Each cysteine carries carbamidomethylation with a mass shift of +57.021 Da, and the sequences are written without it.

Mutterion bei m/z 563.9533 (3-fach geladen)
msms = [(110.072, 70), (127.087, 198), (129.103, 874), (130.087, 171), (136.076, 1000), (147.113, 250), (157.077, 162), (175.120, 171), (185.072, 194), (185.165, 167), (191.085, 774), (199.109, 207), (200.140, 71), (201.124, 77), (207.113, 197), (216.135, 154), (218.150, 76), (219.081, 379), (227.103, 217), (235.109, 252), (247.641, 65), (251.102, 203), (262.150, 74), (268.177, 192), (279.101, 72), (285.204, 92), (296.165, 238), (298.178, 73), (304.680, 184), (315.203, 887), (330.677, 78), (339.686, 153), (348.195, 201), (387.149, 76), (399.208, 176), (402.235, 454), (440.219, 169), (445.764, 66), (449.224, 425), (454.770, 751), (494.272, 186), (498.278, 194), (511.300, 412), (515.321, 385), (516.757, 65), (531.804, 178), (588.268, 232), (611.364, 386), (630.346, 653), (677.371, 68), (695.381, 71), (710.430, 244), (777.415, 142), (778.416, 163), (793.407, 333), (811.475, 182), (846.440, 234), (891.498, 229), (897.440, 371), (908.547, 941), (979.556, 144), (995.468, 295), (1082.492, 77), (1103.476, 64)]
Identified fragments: [(147.11, "y1"), (218.15, "y2"), (315.20, "y3"), (402.24, "y4"), (515.32, "y5"), (630.35, "y6"), (793.41, "y7"), (995.47, "y9"), (1082.49, "y10"), (285.20, "b2"), (511.30, "b4"), (304.68, "b5^2+"), (695.38, "b6"), (348.20, "b6^2+"), (897.44, "b8"), (449.22, "b8^2+"), (588.27, "b10^2+"), (129.10, "y1-H2O"), (130.09, "y1-NH3"), (200.14, "y2-H2O"), (201.12, "y2-NH3"), (298.18, "y3-NH3"), (268.18, "b2-NH3"), (494.27, "b4-NH3"), (247.64, "b4-NH3^2+"), (296.17, "b5-NH3^2+"), (677.37, "b6-H2O"), (339.69, "b6-NH3^2+"), (440.22, "b8-H2O^2+"), (199.11, "int(PE-CO)"), (227.10, "int(PE)"), (387.15, "int(PSSD)"), (136.08, "imm(Y)")]
Best hit: KRPEPSSDYDLSPAK
Probability correct: 99%
Other contenders: none in contention
Chemical formula: C73H116N20O26
Bonds covered: 11 of 14
Protein: BCL-6 corepressor (BCOR, Q6W2J9)
Precursor neutral mass: 1688.838 Da
Stretches of unproven order: K1-R2, P3-E4, S7-D8

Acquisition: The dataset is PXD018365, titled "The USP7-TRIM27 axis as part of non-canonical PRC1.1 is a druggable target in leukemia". The sample analysed here came from Homo sapiens. The sample: strain: K562; genotype: expressing GFP-RING1B; treatment: vehicle (DMSO); extract: GFP-Trap pull-down. The protease here was trypsin. Instrument used: Q Exactive. Fragmentation used: HCD.